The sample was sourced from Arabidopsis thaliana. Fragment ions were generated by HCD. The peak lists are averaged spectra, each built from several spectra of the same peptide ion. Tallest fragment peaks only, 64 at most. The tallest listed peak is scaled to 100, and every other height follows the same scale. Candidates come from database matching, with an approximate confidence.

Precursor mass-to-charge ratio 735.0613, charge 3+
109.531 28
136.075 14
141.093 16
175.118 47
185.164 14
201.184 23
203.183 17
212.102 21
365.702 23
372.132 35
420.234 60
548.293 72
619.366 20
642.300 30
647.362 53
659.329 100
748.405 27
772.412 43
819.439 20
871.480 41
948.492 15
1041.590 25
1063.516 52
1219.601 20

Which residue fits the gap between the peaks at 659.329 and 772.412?
The separation is 113.083, consistent with leucine or isoleucine (L/I) at residue mass 113.084.

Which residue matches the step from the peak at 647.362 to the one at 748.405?
The interval measures 101.043 and matches threonine (T), residue mass 101.048.

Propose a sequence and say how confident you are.
(+304.21)-DQVTAEDVGIVIPNC(+57.02)LR
Probability: 99%
Next best: none found

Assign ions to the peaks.
y1 (175.118); y5 (659.329); y6 (772.412); y7 (871.480); y9 (1041.590); b1 (420.234); b2 (548.293); b3 (647.362); b4 (748.405); b5 (819.439); b6 (948.492); b7 (1063.516); b9 (1219.601); y5-NH3 (642.300); a3 (619.366); internal-PN (212.102); internal-PNC(+57.02) (372.132)

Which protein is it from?
Magnesium-chelatase subunit ChlI-2, chloroplastic (CHLI2, Q5XF33), residues 376 to 392.

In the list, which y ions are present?
y1, y5, y6, y7 and y9.

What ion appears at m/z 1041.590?
That peak, m/z 1041.590, is y9: the last 9 residues (GIVIPNCLR), charge 1+.

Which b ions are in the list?
b1, b2, b3, b4, b5, b6, b7 and b9.